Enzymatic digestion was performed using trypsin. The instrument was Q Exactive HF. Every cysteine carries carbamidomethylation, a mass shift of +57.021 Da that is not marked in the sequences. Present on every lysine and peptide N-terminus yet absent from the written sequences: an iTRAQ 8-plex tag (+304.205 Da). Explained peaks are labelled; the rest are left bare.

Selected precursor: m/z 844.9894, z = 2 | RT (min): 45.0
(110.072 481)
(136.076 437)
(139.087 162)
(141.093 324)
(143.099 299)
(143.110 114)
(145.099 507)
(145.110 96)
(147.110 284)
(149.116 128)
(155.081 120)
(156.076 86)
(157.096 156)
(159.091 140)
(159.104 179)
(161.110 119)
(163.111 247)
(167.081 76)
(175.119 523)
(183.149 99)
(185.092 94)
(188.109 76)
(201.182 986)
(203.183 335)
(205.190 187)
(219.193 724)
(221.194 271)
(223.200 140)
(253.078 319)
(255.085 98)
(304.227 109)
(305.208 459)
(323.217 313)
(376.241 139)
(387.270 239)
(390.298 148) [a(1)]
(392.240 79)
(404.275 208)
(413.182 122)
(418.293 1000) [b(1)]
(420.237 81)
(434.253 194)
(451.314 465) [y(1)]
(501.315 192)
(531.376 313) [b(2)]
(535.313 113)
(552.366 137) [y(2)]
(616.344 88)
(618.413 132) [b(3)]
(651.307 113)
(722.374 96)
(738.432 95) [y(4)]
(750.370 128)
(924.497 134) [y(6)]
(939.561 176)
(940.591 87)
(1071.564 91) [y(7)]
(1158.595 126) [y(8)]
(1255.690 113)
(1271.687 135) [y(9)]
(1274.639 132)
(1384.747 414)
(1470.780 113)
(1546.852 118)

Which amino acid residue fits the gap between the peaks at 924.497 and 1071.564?
Difference 147.067, in line with phenylalanine (F) (residue mass 147.068).

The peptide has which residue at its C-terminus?
K = lysine.

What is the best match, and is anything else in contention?
#1 LLSFGEGETK	confident, 99%

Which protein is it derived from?
Putative laminin subunit alpha-1 (C7M84_018411, A0A3R7PG41), residues 71 to 80.